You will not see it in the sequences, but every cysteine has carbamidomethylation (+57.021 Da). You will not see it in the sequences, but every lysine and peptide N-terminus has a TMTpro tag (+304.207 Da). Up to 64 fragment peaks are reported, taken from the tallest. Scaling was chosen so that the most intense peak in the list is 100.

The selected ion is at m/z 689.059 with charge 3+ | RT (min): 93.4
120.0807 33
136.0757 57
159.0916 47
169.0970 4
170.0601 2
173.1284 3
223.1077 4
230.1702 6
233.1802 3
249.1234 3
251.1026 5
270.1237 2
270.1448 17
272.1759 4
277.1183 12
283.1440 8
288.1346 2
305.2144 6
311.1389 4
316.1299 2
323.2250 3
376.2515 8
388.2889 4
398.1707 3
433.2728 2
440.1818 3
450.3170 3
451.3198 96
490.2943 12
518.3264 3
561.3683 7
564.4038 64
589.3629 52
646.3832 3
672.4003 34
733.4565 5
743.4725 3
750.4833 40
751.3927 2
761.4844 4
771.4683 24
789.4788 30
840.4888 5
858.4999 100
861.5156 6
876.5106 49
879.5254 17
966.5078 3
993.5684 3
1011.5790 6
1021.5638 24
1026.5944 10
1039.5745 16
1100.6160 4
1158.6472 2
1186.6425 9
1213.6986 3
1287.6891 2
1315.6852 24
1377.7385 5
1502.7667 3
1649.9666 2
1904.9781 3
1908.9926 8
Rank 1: AGGVTVSYFEWLK (near certain)
Chemical formula: C86[13C]14H151N17[15N]4O25
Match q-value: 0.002
From protein: Glutamate dehydrogenase 1, mitochondrial (Glud1, P10860)
Residues: 432-444
Protein's organism: Rattus norvegicus
Order not shown by the fragments: T5-V6
Fragment annotation:
  858.4999 b7-H2O
  451.3198 y1
  564.4038 y2
  136.0757 Y immonium
  589.3629 b4
  876.5106 b7
  159.0916 W immonium
  750.4833 y3
  672.4003 b5-H2O
  120.0807 F immonium
  789.4788 b6
  1315.6852 b10
  1021.5638 b8-H2O
  771.4683 b6-H2O
  879.5254 y4
  1039.5745 b8
  277.1183 internal-FE
  490.2943 b3
  1026.5944 y5
  1186.6425 b9
  283.1440 internal-YF-CO
  376.2515 b1
  561.3683 a4
  305.2144 tag ion
  1011.5790 a8
  861.5156 y4-H2O
  733.4565 y3-NH3
  251.1026 internal-SY
  761.4844 a6
  311.1389 internal-YF
  223.1077 internal-SY-CO
  249.1234 internal-FE-CO
  398.1707 internal-SYF
  440.1818 internal-YFE
  433.2728 b2
  1287.6891 a10
  316.1299 internal-EW
  288.1346 internal-EW-CO
  1158.6472 a9

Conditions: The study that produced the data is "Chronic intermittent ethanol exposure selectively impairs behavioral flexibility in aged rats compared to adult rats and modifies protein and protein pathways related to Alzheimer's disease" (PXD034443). Sample from Rattus norvegicus. Recorded for this sample: material: hippocampus; time: young adult (8 weeks old at start); tmt mix: ethanol gavage and water gavage rats; fraction: 15. Enzyme used for proteolysis: trypsin. The instrument in this experiment was Q Exactive HF.